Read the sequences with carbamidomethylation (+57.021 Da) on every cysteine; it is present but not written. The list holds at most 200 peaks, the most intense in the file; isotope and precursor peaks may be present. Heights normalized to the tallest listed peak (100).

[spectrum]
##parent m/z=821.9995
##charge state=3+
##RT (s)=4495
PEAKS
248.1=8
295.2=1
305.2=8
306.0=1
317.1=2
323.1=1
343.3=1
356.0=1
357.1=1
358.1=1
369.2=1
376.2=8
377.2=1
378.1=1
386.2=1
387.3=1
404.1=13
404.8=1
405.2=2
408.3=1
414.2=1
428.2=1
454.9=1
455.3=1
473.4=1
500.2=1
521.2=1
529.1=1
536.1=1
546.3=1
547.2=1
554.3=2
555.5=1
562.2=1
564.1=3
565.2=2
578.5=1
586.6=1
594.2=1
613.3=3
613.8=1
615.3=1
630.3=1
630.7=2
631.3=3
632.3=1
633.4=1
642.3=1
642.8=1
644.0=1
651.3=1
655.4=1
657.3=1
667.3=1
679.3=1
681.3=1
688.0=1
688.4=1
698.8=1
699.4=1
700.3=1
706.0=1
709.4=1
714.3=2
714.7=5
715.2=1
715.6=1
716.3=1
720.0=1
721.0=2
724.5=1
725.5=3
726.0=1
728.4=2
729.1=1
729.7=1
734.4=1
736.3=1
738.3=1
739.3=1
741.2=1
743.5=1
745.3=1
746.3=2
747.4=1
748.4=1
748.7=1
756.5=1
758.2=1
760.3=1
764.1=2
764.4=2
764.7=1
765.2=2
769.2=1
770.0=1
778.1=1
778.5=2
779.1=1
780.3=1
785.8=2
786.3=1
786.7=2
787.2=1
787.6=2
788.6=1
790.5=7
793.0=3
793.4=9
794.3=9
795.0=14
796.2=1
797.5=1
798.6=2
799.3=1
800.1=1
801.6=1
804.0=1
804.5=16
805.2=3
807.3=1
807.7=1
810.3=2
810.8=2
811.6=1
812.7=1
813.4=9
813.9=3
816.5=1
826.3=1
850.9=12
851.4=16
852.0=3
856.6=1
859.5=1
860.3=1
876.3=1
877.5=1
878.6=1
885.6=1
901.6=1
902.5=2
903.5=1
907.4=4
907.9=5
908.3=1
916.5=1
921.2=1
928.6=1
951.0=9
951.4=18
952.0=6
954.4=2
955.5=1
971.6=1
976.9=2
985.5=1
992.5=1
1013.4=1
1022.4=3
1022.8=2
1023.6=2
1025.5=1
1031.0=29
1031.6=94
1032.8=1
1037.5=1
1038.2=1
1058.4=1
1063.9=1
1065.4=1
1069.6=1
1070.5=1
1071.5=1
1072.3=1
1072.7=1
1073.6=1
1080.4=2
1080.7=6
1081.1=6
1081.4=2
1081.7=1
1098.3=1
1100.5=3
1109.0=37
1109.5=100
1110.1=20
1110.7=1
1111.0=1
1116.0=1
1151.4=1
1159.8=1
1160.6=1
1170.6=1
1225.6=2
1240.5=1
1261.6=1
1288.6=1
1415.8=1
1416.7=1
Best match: SCGVCSIICSDRDESCSSWAK, almost certain
Modified residues: only the fixed ones
Molecular formula: C96H154N30O38S4
Mass error: -6.3 ppm
Bonds covered: 8 of 20
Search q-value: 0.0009
Organism: Prymnesium parvum
Observed mass: 2462.977 Da
Peptide ends: one end was not made by the enzyme
Order taken from the database: V4-C5, I8-C9, S10-D11, R12-K21
Peak assignments:
| m/z | ion |
|---|---|
| 248.1 | b2 |
| 305.2 | b3 |
| 376.2 | a4 |
| 404.1 | b4 or y3 |
| 564.1 | b5 |
| 613.3 | y10^2 |
| 714.3 | y12^2 |
| 746.3 | b7-H2O |
| 747.4 | b7-H2O iso1 |
| 764.4 | b7 |
| 793.4 | y20^3 |
| 850.9 | y14^2 |
| 907.4 | y15^2 |
| 951.0 | y16^2 |
| 1031.0 | y17^2 or b18^2 |
| 1080.7 | y18^2 |
| 1109.0 | y19^2 |

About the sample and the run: In terms of species, the sample is from Prymnesium parvum. Conditions of this sample: strain: 12B1; material: lyophilized cell pellet; extract: tryptic peptides (urea/SDS lysate). The protein sample was treated with trypsin for digestion. Note that the data were acquired on Orbitrap Fusion with CID fragmentation. Expect fragment mass errors of up to 0.5 m/z.